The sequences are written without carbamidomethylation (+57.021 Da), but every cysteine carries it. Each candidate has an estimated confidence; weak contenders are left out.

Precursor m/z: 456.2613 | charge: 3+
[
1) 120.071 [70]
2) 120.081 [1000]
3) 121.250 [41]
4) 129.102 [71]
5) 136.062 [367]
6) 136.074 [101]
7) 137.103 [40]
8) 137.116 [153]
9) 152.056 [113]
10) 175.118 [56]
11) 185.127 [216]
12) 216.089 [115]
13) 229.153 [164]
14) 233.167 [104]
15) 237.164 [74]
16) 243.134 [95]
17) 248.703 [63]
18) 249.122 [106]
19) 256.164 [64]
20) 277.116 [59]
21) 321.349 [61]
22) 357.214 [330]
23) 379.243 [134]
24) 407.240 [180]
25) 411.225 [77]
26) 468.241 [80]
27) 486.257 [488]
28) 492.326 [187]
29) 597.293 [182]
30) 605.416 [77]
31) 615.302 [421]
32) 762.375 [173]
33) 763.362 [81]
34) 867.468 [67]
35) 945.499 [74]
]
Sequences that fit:
#1 LK(+8)ELIFEETAR(+10) (99%)
Molecular formula: C49[13C]12H101N9[15N]6O19; Calculated mass: 1365.7623 Da; Intensity explained: 65%; Backbone bonds with an ion: 8 of 10; Neutral mass: 1365.762 Da; Stretches of unproven order: L1-E3
Assignments:
m/z 185.127: y1
m/z 256.164: y2
m/z 357.214: y3
m/z 486.257: y4
m/z 615.302: y5
m/z 762.375: y6
m/z 379.243: b3
m/z 492.326: b4
m/z 605.416: b5
m/z 120.071: y2-NH3++
m/z 468.241: y4-H2O
m/z 597.293: y5-H2O
m/z 243.134: internal EL
m/z 249.122: internal FE-CO
m/z 277.116: internal FE
m/z 120.081: Imm-F

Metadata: Source species: Homo sapiens. The spectra were recorded on Orbitrap Fusion.